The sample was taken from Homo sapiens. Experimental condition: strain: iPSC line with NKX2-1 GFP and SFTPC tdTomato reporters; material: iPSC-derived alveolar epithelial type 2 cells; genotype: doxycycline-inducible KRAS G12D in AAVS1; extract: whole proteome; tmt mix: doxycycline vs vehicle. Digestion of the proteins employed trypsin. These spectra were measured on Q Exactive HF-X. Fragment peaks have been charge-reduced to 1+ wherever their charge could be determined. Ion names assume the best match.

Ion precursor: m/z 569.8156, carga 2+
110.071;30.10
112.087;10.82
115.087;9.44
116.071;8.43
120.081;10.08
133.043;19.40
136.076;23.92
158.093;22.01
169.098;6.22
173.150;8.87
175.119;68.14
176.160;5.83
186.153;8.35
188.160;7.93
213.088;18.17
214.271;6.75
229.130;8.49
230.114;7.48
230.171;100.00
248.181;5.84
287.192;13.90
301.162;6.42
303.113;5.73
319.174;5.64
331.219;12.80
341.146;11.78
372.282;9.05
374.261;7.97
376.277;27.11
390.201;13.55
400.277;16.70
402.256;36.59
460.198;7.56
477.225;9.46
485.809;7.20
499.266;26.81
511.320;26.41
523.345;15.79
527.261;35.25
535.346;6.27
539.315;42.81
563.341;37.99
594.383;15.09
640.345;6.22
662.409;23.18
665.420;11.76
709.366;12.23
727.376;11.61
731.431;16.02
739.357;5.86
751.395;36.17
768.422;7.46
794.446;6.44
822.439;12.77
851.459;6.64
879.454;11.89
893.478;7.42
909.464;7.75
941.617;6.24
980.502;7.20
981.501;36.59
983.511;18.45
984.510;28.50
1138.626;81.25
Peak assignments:
| m/z | ion |
|---|---|
| 175.119 | y1 +R |
| 477.225 | y4 +C[Carbamidomethyl]AA |
| 739.357 | y6 +YV |
| 287.192 | b1 +[TMT6plex]-G |
| 400.277 | b2 +L |
| 563.341 | b3 +Y |
| 662.409 | b4 +V |
| 822.439 | b5 +C[Carbamidomethyl] |
| 893.478 | b6 +A |
| 158.093 | y1-NH3 |
| 229.130 | y2-NH3 |
| 460.198 | y4-NH3 |
| 372.282 | a2 |
| 535.346 | a3 |
| 794.446 | a5 |
| 1138.626 | parent |
| 303.113 | internal-C[Carbamidomethyl]AA |
| 112.087 | imm(R-NH3) |
| 133.043 | imm(C(cam)) |
| 136.076 | imm(Y) |
| 230.171 | whole tag |
Putative IDs:
#1 [TMT6plex]-GLYVC[Carbamidomethyl]AAR [0.99]
PTMs: a TMT 6/10/11-plex tag on the N-terminus and carbamidomethylation on C5; Monoisotopic mass: 1137.6168 Da; Precursor error: -0.1 ppm; Backbone bonds with an ion: 7 of 7; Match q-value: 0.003; Taxon: Homo sapiens; Precursor neutral mass: 1137.617 Da; Residues the ladder does not order: none